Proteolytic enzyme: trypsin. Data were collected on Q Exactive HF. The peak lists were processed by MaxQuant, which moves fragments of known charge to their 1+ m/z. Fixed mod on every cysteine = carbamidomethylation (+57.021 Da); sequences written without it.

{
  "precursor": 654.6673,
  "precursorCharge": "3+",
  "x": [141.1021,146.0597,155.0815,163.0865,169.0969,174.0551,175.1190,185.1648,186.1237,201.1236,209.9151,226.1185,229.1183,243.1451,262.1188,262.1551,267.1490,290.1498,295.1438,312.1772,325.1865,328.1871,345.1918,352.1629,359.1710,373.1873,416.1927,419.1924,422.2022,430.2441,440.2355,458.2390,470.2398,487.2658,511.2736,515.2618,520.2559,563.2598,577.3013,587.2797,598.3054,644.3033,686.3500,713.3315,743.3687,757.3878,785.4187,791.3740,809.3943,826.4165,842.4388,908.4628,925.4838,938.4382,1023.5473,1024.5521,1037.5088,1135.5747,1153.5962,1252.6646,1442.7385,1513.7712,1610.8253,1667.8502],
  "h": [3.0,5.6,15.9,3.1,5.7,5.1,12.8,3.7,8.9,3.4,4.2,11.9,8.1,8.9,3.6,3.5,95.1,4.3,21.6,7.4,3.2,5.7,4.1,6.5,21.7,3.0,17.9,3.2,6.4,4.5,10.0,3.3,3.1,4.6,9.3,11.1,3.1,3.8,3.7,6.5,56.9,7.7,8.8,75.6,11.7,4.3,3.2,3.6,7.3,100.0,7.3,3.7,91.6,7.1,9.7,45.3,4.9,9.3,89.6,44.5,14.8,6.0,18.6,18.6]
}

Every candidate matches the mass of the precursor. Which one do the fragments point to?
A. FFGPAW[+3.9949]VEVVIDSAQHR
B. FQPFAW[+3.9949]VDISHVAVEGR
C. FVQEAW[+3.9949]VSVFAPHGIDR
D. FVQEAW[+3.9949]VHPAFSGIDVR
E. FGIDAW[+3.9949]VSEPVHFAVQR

Answer: A

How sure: good, 90%
Fragment annotation: 175.1190 is y(1) +R; 312.1772 is y(2) +H; 440.2355 is y(3) +Q; 511.2736 is y(4) +A; 598.3054 is y(5) +S; 713.3315 is y(6) +D; 826.4165 is y(7) +I; 925.4838 is y(8) +V; 1024.5521 is y(9) +V; 1153.5962 is y(10) +E; 577.3013 is y(10)++; 1252.6646 is y(11) +V; 1442.7385 is y(12) +W[+3.9949]; 1513.7712 is y(13) +A; 757.3878 is y(13)++; 1610.8253 is y(14) +P; 1667.8502 is y(15) +G; 295.1438 is b(2) +FF; 352.1629 is b(3) +G; 520.2559 is b(5) +PA; 809.3943 is b(7) +W[+3.9949]V; 938.4382 is b(8) +E; 1037.5088 is b(9) +V; 908.4628 is y(8)-NH3; 1135.5747 is y(10)-H2O; 267.1490 is a(2); 141.1021 is PA-CO internal; 155.0815 is GP internal; 169.0969 is PA internal; 201.1236 is VE-CO internal; 226.1185 is GPA internal; 229.1183 is VE internal; 262.1188 is AW[+3.9949] internal; 262.1551 is W[+3.9949]V-CO internal; 290.1498 is W[+3.9949]V internal; 328.1871 is VEV internal; 359.1710 is PAW[+3.9949] internal; 373.1873 is FGPA internal; 416.1927 is GPAW[+3.9949] internal; 419.1924 is W[+3.9949]VE internal; 458.2390 is PAW[+3.9949]V internal; 587.2797 is PAW[+3.9949]VE internal; 686.3500 is PAW[+3.9949]VEV internal